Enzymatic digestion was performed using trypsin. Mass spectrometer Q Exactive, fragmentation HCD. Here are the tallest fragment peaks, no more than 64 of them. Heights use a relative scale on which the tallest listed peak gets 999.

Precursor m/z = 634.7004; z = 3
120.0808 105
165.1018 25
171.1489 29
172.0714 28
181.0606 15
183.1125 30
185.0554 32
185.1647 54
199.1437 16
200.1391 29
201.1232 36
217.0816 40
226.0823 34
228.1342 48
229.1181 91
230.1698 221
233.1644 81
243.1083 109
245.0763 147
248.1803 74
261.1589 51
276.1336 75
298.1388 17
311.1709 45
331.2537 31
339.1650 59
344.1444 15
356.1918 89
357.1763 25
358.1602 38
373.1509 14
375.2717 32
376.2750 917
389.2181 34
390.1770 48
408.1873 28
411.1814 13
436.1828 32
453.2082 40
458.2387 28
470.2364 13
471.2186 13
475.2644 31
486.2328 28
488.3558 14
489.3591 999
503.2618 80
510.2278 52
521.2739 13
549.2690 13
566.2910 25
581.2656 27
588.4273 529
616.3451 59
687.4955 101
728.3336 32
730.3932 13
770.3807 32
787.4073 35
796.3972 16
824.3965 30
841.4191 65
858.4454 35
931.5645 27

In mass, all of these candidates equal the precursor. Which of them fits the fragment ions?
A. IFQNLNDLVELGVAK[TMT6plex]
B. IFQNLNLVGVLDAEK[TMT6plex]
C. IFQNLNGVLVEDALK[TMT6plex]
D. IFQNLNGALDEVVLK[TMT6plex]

Result: D, IFQNLNGALDEVVLK[TMT6plex]. Totals of matched b and y ions: 6 for A, 6 for B, 8 for C and 12 for D.

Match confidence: 99%
Assignments:
120.0808: imm(F)
171.1489: internal VV-CO
172.0714: internal NG
199.1437: internal VV
200.1391: internal NL-CO
201.1232: internal LD-CO
217.0816: internal DE-CO
228.1342: internal NL
229.1181: internal LD
230.1698: whole tag
233.1644: a2
243.1083: internal QN
245.0763: internal DE
261.1589: b2
276.1336: internal FQ
344.1444: internal DEV
356.1918: internal QNL
357.1763: internal GALD
358.1602: internal LDE
376.2750: y1
389.2181: b3
390.1770: internal FQN
470.2364: internal QNLN
475.2644: a4
486.2328: b4-NH3
489.3591: y2
503.2618: b4
588.4273: y3
616.3451: b5
687.4955: y4
730.3932: b6
770.3807: b7-NH3
787.4073: b7
841.4191: b8-NH3
858.4454: b8
931.5645: y6